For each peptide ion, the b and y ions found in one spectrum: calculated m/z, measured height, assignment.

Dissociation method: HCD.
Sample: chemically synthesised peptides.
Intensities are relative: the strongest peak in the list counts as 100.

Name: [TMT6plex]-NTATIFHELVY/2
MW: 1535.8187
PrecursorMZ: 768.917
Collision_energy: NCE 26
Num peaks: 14
281.150 1 y2
445.261 1 b2
507.782 19 b7^2+
516.298 1 b3
572.303 100 b8^2+
617.346 3 b4
628.845 97 b9^2+
660.335 3 y5
678.380 62 b10^2+
730.430 9 b5
807.404 1 y6
877.498 20 b6
1014.557 3 b7
1143.600 1 b8

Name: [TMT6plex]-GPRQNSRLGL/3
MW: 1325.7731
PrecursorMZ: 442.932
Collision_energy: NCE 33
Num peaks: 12
132.102 65 y1
189.123 69 y2
270.676 100 b3^2+
287.192 94 b1
391.727 35 b5^2+
435.243 25 b6^2+
458.309 22 y4
520.802 24 y9^2+
540.346 18 b3
545.341 65 y5
659.383 71 y6
787.442 37 y7

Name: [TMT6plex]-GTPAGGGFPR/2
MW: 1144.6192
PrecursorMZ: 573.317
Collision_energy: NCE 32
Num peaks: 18
175.119 22 y1
272.172 22 y2
287.192 23 b1
379.701 5 y8^2+
388.239 75 b2
419.240 4 y3
430.225 2 y9^2+
476.262 2 y4
533.283 4 y5
556.329 15 b4
590.305 12 y6
613.351 9 b5
661.342 8 y7
670.372 10 b6
727.394 67 b7
758.394 100 y8
859.442 14 y9
874.462 87 b8